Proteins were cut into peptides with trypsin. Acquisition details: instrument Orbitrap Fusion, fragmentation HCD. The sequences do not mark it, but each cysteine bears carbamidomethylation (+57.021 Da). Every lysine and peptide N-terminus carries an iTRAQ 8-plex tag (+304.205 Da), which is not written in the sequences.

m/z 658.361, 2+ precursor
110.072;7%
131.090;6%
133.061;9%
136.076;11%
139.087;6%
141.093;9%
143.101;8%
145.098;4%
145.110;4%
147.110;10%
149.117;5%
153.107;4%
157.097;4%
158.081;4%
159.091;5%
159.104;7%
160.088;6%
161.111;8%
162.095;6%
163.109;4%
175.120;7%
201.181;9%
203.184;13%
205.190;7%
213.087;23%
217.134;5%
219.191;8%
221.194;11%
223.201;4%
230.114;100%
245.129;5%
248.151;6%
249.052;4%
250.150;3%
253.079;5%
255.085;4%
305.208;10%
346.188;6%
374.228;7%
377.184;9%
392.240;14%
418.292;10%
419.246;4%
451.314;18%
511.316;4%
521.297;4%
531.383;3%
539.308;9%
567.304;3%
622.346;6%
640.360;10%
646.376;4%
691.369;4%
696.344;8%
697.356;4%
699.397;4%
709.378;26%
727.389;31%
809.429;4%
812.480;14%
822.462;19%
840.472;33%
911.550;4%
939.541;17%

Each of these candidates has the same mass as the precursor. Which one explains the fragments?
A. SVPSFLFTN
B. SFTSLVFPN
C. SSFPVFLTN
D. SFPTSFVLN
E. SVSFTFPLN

B, peptide SFTSLVFPN.

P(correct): 99%
Identified fragments:
133.06  y1
213.09  y2-17
217.13  int. FP-28
230.11  y2
245.13  int. FP
377.18  y3
392.24  b1
511.32  a2
521.30  b2-18
539.31  b2
622.35  b3-18
640.36  b3
699.40  a4
709.38  b4-18
727.39  b4
812.48  a5
822.46  b5-18
840.47  b5
911.55  a6
939.54  b6